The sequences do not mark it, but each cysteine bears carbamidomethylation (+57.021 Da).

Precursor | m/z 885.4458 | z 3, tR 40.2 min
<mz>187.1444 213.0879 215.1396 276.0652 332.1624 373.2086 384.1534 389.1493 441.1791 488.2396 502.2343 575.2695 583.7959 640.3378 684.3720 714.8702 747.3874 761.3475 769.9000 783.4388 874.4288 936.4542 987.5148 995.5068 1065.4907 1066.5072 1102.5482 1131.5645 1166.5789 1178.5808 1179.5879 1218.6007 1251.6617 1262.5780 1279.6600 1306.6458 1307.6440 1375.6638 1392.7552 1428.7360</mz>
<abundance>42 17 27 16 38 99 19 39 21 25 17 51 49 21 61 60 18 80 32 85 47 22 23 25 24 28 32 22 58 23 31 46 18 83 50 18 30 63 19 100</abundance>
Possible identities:
  ITRPTDVPDNGLLCDLLWSDPEK - 0.99
Modified residues: only the fixed ones | Chemical formula: C116H184N30O39S | Explained intensity: 68% | Bonds covered: 14 of 22 | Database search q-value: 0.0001
Interpreted peaks: 373.2086 -> y3+ +PEK | 488.2396 -> y4+ +D | 575.2695 -> y5+ +S | 761.3475 -> y6+ +W | 874.4288 -> y7+ +L | 987.5148 -> y8+ +L | 1102.5482 -> y9+ +D | 1262.5780 -> y10+ +C | 1375.6638 -> y11+ +L | 936.4542 -> y16++ | 215.1396 -> b2+ +IT | 684.3720 -> b6+ | 783.4388 -> b7+ +V | 995.5068 -> b9+ +PD | 1166.5789 -> b11+ +NG | 583.7959 -> b11++ | 1279.6600 -> b12+ +L | 640.3378 -> b12++ | 1392.7552 -> b13+ +L | 187.1444 -> a2+ | 213.0879 -> internal PD | 276.0652 -> internal CD | 384.1534 -> internal PDNG | 389.1493 -> internal LCD | 502.2343 -> internal LLCD

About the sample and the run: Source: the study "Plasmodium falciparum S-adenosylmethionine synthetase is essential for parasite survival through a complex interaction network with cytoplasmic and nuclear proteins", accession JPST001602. Sample conditions: organism: Plasmodium falciparum; strain: NF54; extract: streptavidin pull-down of biotinylated proteins; method: nanoLC-MS/MS Orbitrap Exploris 480 DDA positive mode. Digest: trypsin. Ion dissociation was performed by HCD.